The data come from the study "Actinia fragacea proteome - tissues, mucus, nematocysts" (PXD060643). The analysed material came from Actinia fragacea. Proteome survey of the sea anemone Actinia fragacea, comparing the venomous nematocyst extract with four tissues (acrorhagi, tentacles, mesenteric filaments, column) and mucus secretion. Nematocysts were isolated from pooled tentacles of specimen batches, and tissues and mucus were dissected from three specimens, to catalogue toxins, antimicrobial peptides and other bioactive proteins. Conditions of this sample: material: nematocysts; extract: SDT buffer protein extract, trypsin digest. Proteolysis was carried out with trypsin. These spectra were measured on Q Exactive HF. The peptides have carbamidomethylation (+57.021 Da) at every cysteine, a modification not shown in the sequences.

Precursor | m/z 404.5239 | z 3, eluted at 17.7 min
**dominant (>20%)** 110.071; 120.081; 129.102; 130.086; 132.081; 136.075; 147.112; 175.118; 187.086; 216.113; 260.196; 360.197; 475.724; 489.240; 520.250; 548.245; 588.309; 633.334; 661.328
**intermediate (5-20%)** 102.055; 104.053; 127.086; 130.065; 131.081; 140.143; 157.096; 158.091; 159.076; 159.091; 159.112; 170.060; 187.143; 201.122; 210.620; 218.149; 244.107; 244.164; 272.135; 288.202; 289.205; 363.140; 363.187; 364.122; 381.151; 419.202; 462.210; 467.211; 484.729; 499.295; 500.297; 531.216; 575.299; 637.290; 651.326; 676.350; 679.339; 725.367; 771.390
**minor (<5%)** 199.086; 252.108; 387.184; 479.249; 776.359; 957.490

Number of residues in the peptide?
Residue count: 10.

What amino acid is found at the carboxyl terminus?
Arginine (R)

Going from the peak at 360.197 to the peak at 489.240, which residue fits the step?
Difference 129.043, in line with glutamate (E) (residue mass 129.043).

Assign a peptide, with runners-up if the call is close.
GWENHVEGQR - firm, 99%

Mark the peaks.
m/z 102.055: E immonium
m/z 110.071: H immonium
m/z 158.091: y1-NH3
m/z 159.091: W immonium
m/z 175.118: y1
m/z 216.113: a2
m/z 244.107: b2
m/z 360.197: y3
m/z 363.140: ENH-H2O internal
m/z 363.187: y6++
m/z 381.151: ENH internal
m/z 475.724: y8-H2O++
m/z 484.729: y8++
m/z 489.240: y4
m/z 588.309: y5
m/z 725.367: y6

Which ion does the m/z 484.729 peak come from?
The ion y8++ accounts for m/z 484.729: the last 8 residues (ENHVEGQR), charge 2+.

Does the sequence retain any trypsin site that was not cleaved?
None present.

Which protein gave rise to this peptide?
Dynein heavy chain, cytoplasmic (LOC116299720, A0A6P8I8B9, Actinia tenebrosa), residues 674 to 683.

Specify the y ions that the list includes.
y1, y3, y4, y5, y6 and y8.